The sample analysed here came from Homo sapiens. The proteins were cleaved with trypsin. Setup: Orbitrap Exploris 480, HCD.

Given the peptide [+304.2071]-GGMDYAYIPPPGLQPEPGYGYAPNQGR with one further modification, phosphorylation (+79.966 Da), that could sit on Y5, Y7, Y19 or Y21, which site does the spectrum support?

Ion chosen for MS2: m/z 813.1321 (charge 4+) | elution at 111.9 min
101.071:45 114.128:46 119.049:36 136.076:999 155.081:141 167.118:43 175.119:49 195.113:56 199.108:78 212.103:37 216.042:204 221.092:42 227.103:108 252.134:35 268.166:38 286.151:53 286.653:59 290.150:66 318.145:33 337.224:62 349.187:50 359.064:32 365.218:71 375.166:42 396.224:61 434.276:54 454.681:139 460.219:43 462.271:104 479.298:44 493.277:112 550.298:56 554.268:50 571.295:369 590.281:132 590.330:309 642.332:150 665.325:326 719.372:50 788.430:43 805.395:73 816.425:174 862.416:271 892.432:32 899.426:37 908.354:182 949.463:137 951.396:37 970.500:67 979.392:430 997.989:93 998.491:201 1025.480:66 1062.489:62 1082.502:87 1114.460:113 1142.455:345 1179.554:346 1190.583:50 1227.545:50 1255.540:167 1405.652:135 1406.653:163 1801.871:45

The fragment evidence, b5+ at 908.354 and b6+ at 979.392, agrees with Y5 but not with Y7. Y5 accounts for b6+ at 979.392, b7+ at 1142.455 and y11+ at 1179.554, which Y19 cannot do. A fit to b6+ at 979.392, b7+ at 1142.455 and y11+ at 1179.554 is obtained with Y5 and not with Y21. [+304.2071]-GGMDY[+79.9663]AYIPPPGLQPEPGYGYAPNQGR, with Y5 as the site.

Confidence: secure, 99%
Annotation:
  101.071 immonium Q
  136.076 immonium Y
  155.081 int(PG)
  167.118 int(PP-CO)
  175.119 y1+
  195.113 int(PP)
  199.108 int(PE-CO)
  212.103 int(PN)
  216.042 immonium Y(ph)
  221.092 int(GY)
  227.103 int(PE)
  252.134 int(PPG)
  268.166 int(PGL)
  286.151 y5++
  318.145 int(PGY)
  349.187 int(PPPG)
  359.064 int(DY[+79.9663])
  365.218 int(PPGL)
  375.166 int(PGYG)
  396.224 int(PGLQ)
  462.271 int(PPPGL)
  493.277 int(PPGLQ)
  550.298 b3+
  554.268 y5-NH3+
  571.295 y5+
  590.281 y11++
  590.330 int(PPPGLQ)
  642.332 y6+
  665.325 b4+
  805.395 y7+
  862.416 y8+
  892.432 y17-NH3++
  908.354 b5+
  949.463 y18++
  951.396 a6+
  979.392 b6+
  997.989 y19++
  998.491 y19++ isotope
  1025.480 y9+
  1082.502 y10+
  1114.460 a7+
  1142.455 b7+
  1179.554 y11+
  1227.545 a8+
  1255.540 b8+
  1405.652 y13+
  1406.653 y13+ isotope